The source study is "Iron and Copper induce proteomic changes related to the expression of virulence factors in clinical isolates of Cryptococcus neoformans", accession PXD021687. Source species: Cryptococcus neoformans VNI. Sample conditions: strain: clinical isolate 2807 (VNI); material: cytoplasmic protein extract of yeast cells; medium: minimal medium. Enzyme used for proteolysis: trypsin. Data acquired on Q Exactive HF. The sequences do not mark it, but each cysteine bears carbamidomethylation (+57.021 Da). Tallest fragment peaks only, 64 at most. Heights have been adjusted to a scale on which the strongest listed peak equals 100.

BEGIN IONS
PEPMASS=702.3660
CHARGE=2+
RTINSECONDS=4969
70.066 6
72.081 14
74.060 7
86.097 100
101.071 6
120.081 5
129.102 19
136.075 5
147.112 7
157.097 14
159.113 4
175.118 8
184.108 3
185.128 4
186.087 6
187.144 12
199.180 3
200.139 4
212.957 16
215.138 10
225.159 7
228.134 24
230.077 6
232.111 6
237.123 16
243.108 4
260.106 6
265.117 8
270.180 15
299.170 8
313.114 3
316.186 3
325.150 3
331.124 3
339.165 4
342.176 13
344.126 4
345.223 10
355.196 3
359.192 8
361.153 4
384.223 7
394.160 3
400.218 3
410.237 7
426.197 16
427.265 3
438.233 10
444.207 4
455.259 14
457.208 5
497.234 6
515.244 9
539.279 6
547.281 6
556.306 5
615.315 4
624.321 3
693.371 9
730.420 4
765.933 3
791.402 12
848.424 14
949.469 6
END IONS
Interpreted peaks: 175.118 -> y1, 345.223 -> y3, 547.281 -> y5, 791.402 -> y7, 848.424 -> y8, 949.469 -> y9, 624.321 -> y12^2, 157.097 -> b2, 270.180 -> b3, 384.223 -> b4, 455.259 -> b5, 556.306 -> b6, 615.315 -> y12-H2O^2, 438.233 -> b5-NH3, 539.279 -> b6-NH3, 129.102 -> a2, 427.265 -> a5, 186.087 -> int. NA, 200.139 -> int. IN-CO, 228.134 -> int. IN, 299.170 -> int. INA, 400.218 -> int. INAT, 70.066 -> imm(P), 72.081 -> imm(V), 74.060 -> imm(T), 86.097 -> imm(L/I), 120.081 -> imm(F)
Proposed peptide: GVINATGPFSDGLR, probability 65% or GVINATGPFSDGIR, probability 30%
I/L variants: identical fragment masses.
Measured neutral mass: 1402.717 Da